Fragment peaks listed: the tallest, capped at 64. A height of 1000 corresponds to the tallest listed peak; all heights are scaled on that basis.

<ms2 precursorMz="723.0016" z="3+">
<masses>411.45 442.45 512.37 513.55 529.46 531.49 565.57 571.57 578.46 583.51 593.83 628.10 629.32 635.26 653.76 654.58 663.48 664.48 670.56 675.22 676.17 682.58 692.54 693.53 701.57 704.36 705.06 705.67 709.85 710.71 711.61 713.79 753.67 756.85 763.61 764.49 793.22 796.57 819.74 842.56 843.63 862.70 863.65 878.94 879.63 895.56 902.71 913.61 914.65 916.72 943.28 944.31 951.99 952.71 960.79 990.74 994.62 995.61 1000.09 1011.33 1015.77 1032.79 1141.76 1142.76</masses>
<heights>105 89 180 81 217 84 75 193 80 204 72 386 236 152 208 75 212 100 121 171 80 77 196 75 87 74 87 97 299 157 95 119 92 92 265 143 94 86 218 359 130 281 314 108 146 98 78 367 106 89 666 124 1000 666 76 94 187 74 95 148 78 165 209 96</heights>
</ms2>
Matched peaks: {"y3": 411.45, "y4": 512.37, "y5": 583.51, "y6": 670.56, "y8": 842.56, "y9": 913.61, "y18++": 951.99, "b8": 863.65, "b9": 994.62, "b10": 1141.76, "b10++": 571.57, "b11++": 628.10, "b12++": 663.48, "b15++": 793.22, "b18++": 960.79, "b19++": 1011.33, "y5-H2O": 565.57, "y9-H2O": 895.56, "y18-H2O++": 943.28, "a5 or y11-H2O++": 578.46, "y4 M+1": 513.55, "y8 M+1": 843.63, "y9 M+1": 914.65, "b9 M+1": 995.61, "b10 M+1": 1142.76}
Top candidate: TYPEDSAVMFLADGSATYTK - confident
PTMs: none
Error: +0.1 ppm
Backbone bonds with an ion: 12 of 19
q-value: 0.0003
Observed mass: 2165.983 Da
Order not shown by the fragments: T1-Y2, P3-V8, D13-G14

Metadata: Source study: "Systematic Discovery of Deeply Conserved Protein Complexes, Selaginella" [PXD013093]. Derived from Selaginella moellendorffii. Sample conditions: run type: fraction series; material: green tissue; extract: native protein extract, size exclusion chromatography; fraction: SEC fraction 30. Protein digestion was performed with trypsin. Measurements were performed with Orbitrap Fusion Lumos as the instrument. Fragments were measured at unit resolution, so match them within 0.5 m/z.